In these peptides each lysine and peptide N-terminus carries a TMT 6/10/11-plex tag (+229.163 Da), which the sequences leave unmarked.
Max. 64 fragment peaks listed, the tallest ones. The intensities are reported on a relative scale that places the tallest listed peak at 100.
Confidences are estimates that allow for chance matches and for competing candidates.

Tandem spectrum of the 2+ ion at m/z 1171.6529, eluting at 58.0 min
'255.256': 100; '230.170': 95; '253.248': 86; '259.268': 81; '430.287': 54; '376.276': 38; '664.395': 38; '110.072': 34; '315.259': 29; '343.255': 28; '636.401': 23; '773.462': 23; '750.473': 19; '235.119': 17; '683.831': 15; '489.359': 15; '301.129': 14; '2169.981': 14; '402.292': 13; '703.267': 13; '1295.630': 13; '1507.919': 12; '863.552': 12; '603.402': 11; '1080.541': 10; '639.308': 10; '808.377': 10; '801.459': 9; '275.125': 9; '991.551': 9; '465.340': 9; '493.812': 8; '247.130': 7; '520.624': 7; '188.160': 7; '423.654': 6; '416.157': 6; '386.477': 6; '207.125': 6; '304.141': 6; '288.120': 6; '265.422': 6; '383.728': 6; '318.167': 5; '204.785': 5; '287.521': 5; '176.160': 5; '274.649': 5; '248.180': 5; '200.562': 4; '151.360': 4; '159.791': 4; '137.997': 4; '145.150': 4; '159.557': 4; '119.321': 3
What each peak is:
- y1, 376.276
- y2, 489.359
- y3, 603.402
- y4, 750.473
- y5, 863.552
- b1, 343.255
- b2, 430.287
- b4, 664.395
- b5, 801.459
- b9, 1295.630
- b10(2+), 683.831
- b9-H2O(2+), 639.308
- a1, 315.259
- a2, 402.292
- a4, 636.401
- a5, 773.462
- SEA internal, 288.120
- HYD internal, 416.157
- imm(H), 110.072
- tag ion, 230.170
Top hit: LSPHHYDSEAILFNIK (very high)
Calculated monoisotopic mass: 2341.2836 Da
Mass error: +3.3 ppm
Bonds covered: 11 of 15
Source protein: p54 protein (p54, O49927)
Position in protein: 141-156
Species: Pisum sativum
Termini: one end was not made by the enzyme
Order not fixed by the main ion series: P3-H4, Y6-E9

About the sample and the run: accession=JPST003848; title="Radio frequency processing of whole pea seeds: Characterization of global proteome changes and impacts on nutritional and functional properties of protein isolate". The biological source of the sample is Lathyrus oleraceus subsp. oleraceus. Sample conditions: material: seed protein isolate. Digestion: trypsin. Instrument of acquisition: Q Exactive.